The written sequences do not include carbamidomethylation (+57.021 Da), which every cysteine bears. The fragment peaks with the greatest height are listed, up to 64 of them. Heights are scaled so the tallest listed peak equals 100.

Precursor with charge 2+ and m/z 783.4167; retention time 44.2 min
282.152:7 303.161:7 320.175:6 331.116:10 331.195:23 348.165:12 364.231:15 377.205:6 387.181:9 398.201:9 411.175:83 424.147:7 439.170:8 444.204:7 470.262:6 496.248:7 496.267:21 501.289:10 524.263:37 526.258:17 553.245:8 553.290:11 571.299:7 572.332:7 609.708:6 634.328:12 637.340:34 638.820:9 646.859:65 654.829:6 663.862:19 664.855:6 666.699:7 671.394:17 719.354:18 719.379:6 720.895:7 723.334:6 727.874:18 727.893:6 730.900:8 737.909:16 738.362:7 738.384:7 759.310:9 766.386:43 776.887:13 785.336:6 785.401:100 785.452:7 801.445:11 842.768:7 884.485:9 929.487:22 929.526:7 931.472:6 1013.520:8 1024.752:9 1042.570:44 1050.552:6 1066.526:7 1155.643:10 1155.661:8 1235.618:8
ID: LCHILEEVAGISPK
Match probability: 99%
Precursor error: -6.0 ppm
Bond coverage: 8 of 13
Observed mass: 1564.819 Da
Annotated peaks:
411.18	b(3)
646.86	y(12)²⁺
1042.57	y(10)
766.39	b(6)
524.26	b(4)
637.34	b(5)
331.20	y(3)
929.49	y(9)
496.27	a(4)
671.39	y(7)
364.23	int(HIL)
1155.66	y(11)
572.33	y(6)

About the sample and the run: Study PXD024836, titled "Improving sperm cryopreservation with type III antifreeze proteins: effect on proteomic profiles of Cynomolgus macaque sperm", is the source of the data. Recorded for this sample: organism: Macaca fascicularis; material: sperm. The proteins underwent trypsin digestion. Run on timsTOF Pro.